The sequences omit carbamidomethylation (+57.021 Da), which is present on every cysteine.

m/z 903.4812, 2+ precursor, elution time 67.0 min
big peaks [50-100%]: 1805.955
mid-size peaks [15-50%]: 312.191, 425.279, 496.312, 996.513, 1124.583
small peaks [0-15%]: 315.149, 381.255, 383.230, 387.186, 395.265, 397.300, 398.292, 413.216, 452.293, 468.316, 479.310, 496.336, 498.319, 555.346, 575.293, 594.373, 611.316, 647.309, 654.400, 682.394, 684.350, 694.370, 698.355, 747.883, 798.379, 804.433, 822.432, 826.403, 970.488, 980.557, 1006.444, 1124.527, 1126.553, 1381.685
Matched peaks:
m/z 413.22: y3
m/z 611.32: y5
m/z 698.36: y6
m/z 826.40: y7
m/z 996.51: y9
m/z 1124.58: y11
m/z 1381.69: y13
m/z 747.88: y14++
m/z 804.43: y15++
m/z 312.19: b3
m/z 425.28: b4
m/z 496.31: b5
m/z 682.39: b6
m/z 980.56: b10
m/z 647.31: y12-NH3++
m/z 468.32: a5
m/z 654.40: a6
m/z 1805.96: precursor
m/z 395.27: internal PIIA
Candidate sequences:
* TPIIAWGAGIQSPTHEK (confidence 99%)
Mods: none
Bond coverage: 10 of 16
Protein: GPI ethanolamine phosphate transferase 1 (its8, Q8WZK2)
Protein positions: 287-303
Taxon: Schizosaccharomyces pombe
Observed mass: 1804.948 Da
Order not shown by the fragments: T1-P2, G7-A8, G9-I10, P13-T14, H15-K17

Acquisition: Sample species: Schizosaccharomyces pombe 927. Recorded for this sample: material: mitochondria; extract: anti-cMyc immunoprecipitate. The protein sample was treated with trypsin for digestion. Which instrument? timsTOF Pro.